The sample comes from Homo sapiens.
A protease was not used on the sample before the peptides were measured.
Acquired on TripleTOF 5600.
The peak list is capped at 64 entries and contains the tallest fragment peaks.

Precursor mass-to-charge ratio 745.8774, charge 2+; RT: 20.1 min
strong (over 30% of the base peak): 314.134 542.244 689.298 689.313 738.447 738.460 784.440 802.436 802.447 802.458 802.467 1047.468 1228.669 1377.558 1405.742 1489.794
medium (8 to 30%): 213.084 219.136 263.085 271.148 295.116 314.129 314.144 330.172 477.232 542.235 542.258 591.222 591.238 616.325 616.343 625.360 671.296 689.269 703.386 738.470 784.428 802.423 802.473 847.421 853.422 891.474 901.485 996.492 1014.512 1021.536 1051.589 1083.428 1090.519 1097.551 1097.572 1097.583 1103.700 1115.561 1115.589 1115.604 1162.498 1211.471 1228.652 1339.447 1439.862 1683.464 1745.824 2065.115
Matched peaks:
mz,ion
263.085,y2
314.134,PDT internal
542.244,PDTID internal
616.343,b5
671.296,y6-H2O
689.298,y6
703.386,b6
738.447,b7-CH4SO
784.440,b7-H2O
802.447,b7
1014.512,b9
1097.572,b10-H2O
1115.589,b10
1228.669,b11
Candidates: {"KM(ox)INLSVPDTIDE": "very high"}
Mods: oxidation on M2 | Elemental formula: C63H107N15O24S | Calculated monoisotopic mass: 1489.7334 Da | Explained intensity: 33% | Bond coverage: 6 of 12 | Measured neutral mass: 1489.740 Da | Stretches of unproven order: K1-L5, P8-D9, D12-E13